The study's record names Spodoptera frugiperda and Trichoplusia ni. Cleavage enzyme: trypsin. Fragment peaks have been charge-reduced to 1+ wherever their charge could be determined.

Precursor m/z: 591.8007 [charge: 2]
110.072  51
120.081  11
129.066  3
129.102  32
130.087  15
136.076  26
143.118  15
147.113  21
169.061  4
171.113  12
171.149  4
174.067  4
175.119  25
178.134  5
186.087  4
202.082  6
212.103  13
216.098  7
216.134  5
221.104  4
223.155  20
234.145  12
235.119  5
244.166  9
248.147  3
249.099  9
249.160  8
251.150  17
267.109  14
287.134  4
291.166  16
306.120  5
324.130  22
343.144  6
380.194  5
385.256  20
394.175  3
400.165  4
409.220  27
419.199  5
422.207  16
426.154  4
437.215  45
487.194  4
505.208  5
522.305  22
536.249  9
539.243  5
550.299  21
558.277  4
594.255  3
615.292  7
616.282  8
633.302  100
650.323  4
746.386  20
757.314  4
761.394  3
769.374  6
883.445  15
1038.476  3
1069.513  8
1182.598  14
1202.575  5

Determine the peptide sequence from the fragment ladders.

The precursor appears at m/z 591.8007 with charge 2+; its neutral mass is 1181.587 Da.

y series (read from the C-terminus; start 19.018, water plus a proton):
y1 147.113: +128.095 = K
y2 234.145: +87.032 = S
y3 291.166: +57.021 = G
y4 422.207: +131.041 = M
y5 536.249: +114.042 = N
y6 633.302: +97.053 = P
y7 746.386: +113.084 = L/I
y8 883.445: +137.059 = H
y 1069.513: +186.068 = possibly W, or A + D, or E + G
Difference between MH+ and the last y ion: 113.08 = L/I

The b-ion series, read from the N-terminus, with a start of 1.007 (one proton):
b2 171.113: +170.106 = possibly A + V, or G + L/I
b4 437.215: +266.102 = possibly E + H
b5 550.299: +113.084 = L/I
b7 761.394: +211.095 = possibly N + P

Given the precursor mass, the b ion at 171.113 and the y ion at 1069.513 break bonds that are 57.02 apart: G
Given the precursor mass, the b ion at 171.113 and the y ion at 883.445 break bonds that are 129.04 apart: E

The matched peptide reads LGEHIPNMGSK and has a calculated mass of 1181.586 Da. Telling L from I takes more than these masses.

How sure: 0.99
Assigned peaks: imm(H) 110.072, y1-18 129.102, y1-17 130.087, a2 143.118, y1 147.113, b2 171.113, internal-PN 212.103, y2-18 216.134, internal-HI-28 223.155, y2 234.145, internal-EH-18 249.099, internal-HI 251.150, internal-EH 267.109, y3 291.166, internal-GEH-18 306.120, internal-GEH 324.130, internal-PNM 343.144, internal-EHI 380.194, internal-PNMG 400.165, a4 409.220, b4-18 419.199, y4 422.207, b4 437.215, internal-PNMGS 487.194, a5 522.305, y5 536.249, b5 550.299, y6-18 615.292, y6-17 616.282, y6 633.302, y7 746.386, b7 761.394, y8 883.445, y10 1069.513, p 1182.598